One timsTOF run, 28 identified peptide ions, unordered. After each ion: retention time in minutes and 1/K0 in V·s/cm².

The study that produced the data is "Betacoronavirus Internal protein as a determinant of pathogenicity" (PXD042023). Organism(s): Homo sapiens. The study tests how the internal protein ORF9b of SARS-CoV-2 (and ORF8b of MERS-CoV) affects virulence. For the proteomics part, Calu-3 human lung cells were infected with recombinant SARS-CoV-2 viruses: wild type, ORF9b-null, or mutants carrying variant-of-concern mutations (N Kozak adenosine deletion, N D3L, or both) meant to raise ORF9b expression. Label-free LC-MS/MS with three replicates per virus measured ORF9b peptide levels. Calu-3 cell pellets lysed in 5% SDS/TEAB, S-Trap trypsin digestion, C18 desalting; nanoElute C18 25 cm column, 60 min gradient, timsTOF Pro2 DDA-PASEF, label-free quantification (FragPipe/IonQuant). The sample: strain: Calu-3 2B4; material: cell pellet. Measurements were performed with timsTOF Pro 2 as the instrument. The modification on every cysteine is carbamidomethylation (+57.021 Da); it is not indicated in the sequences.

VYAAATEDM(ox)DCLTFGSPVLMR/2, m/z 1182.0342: 44.6 min, 1/K0 1.270
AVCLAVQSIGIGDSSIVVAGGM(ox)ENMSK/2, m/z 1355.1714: 47.0 min, 1/K0 1.357
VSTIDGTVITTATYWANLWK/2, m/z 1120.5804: 56.1 min, 1/K0 1.256
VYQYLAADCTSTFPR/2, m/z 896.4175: 36.7 min, 1/K0 1.096
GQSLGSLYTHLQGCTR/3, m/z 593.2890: 31.3 min, 1/K0 0.828
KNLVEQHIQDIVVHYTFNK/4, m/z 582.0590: 39.8 min, 1/K0 0.897
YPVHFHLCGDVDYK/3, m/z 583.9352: 30.3 min, 1/K0 0.842
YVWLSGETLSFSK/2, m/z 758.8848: 44.6 min, 1/K0 1.032
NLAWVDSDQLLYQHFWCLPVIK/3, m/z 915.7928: 54.1 min, 1/K0 0.989
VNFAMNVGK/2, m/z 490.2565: 28.9 min, 1/K0 0.817
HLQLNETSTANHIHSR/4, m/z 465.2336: 13.4 min, 1/K0 0.771
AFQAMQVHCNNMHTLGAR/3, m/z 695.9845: 23.9 min, 1/K0 0.914
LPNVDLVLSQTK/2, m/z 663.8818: 40.6 min, 1/K0 0.976
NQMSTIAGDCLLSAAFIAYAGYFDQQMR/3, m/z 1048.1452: 58.4 min, 1/K0 1.068
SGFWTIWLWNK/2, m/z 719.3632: 53.8 min, 1/K0 0.971
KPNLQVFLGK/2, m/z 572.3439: 29.2 min, 1/K0 0.907
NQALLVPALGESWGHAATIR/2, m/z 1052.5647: 43.5 min, 1/K0 1.334
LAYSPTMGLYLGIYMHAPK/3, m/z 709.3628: 47.5 min, 1/K0 0.994
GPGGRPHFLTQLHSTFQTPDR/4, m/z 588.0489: 28.7 min, 1/K0 0.876
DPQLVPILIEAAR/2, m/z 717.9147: 49.6 min, 1/K0 0.990
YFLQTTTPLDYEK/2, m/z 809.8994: 40.3 min, 1/K0 1.052
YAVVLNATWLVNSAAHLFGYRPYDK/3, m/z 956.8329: 54.5 min, 1/K0 1.166
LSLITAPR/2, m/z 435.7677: 29.8 min, 1/K0 0.778
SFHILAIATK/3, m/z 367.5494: 33.3 min, 1/K0 0.759
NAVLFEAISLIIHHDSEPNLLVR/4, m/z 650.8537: 54.3 min, 1/K0 0.924
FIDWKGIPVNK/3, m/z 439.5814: 36.4 min, 1/K0 0.784
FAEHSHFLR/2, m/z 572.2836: 14.7 min, 1/K0 0.894
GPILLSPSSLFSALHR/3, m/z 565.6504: 49.6 min, 1/K0 0.852